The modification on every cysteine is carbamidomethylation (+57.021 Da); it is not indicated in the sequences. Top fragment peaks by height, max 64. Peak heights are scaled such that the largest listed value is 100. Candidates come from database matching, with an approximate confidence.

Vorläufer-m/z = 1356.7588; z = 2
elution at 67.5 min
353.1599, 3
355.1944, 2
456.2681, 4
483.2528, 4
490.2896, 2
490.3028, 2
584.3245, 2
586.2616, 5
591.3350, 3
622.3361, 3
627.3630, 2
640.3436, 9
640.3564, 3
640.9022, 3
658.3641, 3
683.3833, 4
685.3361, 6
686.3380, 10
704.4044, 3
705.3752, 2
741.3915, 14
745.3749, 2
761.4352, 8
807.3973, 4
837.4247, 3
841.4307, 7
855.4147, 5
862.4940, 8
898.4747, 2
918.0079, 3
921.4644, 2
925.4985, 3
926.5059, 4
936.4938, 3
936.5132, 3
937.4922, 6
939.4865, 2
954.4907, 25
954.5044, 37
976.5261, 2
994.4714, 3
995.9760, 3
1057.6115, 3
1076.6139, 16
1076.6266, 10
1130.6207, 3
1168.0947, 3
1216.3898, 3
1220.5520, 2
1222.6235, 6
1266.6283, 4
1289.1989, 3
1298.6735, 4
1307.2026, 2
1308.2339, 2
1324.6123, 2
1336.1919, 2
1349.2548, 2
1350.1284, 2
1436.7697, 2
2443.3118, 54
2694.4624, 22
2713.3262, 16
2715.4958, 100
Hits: {"VGIPSWTNVPTAVNTVTLTGLTELTK": 0.90}
Calculated mass: 2711.4745 Da
Precursor error: +10.5 ppm
Matched intensity: 38%
Bond coverage: 11 of 25
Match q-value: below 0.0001
Ions assigned: 490.2896 y4, 591.3350 y5, 761.4352 y7, 862.4940 y8, 1076.6139 y10, 2443.3118 y23, 1307.2026 y25++, 640.3436 b6, 741.3915 b7, 954.5044 b9, 1436.7697 b14, 1298.6735 y25-NH3++, 622.3361 b6-H2O, 837.4247 b8-H2O, 936.4938 b9-H2O, 937.4922 b9-NH3, 926.5059 a9, 483.2528 int. PTAVN, 586.2616 int. PSWTN

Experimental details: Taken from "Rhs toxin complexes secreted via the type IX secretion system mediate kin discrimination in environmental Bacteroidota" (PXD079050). The sample originates from Chryseobacterium nematophagum. Conditions of this sample: material: culture supernatant (secreted proteins); genotype: wild type; time: overnight culture; extract: TCA precipitation. Proteolysis: trypsin. Data acquired on timsTOF HT.